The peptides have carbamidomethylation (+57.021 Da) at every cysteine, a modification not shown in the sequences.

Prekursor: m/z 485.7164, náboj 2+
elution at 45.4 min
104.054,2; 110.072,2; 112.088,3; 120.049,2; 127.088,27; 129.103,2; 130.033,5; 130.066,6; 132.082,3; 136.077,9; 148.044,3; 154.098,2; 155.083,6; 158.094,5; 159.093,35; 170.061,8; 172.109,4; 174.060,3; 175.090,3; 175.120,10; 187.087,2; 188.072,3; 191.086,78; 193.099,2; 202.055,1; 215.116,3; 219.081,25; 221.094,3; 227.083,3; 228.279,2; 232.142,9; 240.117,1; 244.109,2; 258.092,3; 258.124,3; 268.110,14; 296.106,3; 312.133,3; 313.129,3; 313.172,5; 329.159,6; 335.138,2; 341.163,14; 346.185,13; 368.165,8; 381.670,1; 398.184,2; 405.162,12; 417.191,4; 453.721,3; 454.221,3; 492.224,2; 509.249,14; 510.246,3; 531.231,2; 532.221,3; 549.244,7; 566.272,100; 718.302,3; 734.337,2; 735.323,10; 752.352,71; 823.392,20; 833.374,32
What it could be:
1. M(ox)AWGYNGR, 98%
Modifications: oxidation on M1; Theoretical neutral mass: 969.4127 Da; Error: +5.7 ppm; Matched intensity: 74%; Cleavages seen: 7 of 7; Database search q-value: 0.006; Observed mass: 969.418 Da; Order not fixed by the main ion series: none
Fragment matches: 566.272: y5 | 191.086: a2 | 752.352: y6 | 159.093: immonium W | 219.081: b2 | 823.392: y7 | 341.163: b3-CH4SO | 509.249: y4 | 346.185: y3 | 405.162: b3 | 175.120: y1 | 735.323: y6-NH3 | 232.142: y2 | 136.077: immonium Y | 368.165: y6-NH3(2+) | 549.244: y5-NH3 | 329.159: y3-NH3 | 155.083: b2-CH4SO | 158.094: y1-NH3 | 215.116: y2-NH3 | 221.094: int GY | 112.088: immonium R-NH3 | 258.124: int AW | 120.049: a1 | 193.099: int GY-CO | 398.184: b4-CH4SO | 244.109: int WG | 492.224: y4-NH3 | 335.138: int GYN | 104.054: immonium M

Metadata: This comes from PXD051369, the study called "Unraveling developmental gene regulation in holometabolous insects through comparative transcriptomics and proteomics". Organism(s): Bombyx mori. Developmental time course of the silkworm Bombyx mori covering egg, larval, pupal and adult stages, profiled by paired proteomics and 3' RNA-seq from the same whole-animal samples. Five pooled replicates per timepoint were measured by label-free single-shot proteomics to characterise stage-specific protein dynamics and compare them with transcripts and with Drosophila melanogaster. The sample: material: whole animal; time: egg, freshly laid (white); stage: egg. For digestion, trypsin was used. Note that the data were acquired on Orbitrap Exploris 480 with HCD fragmentation.